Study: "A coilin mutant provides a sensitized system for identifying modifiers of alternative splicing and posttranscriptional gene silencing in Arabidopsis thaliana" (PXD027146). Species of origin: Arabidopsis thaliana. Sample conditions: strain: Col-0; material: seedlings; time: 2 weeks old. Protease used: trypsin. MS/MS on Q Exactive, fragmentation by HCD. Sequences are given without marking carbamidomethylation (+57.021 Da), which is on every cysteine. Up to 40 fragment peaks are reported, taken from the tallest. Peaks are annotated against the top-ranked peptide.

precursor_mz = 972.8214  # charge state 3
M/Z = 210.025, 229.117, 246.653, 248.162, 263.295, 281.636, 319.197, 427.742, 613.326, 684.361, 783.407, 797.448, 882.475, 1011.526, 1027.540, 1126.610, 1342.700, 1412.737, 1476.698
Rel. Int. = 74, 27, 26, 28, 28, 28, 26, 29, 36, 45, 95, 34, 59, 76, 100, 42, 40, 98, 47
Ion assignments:
- 248.162: y(2) +TK
- 319.197: y(3) +A
- 613.326: y(5) +FF
- 684.361: y(6) +A
- 797.448: y(7) +L
- 1027.540: y(9) +TE
- 1126.610: y(10) +V
- 1412.737: y(13) +ASQ
- 783.407: b(8)
- 882.475: b(9) +V
- 1011.526: b(10) +E
- 229.117: internal VE
Proposed peptide: GLRGDANVVECSFVASQVTELAFFATK
Match probability: 0.90
Error: -2.2 ppm
Matched intensity: 71%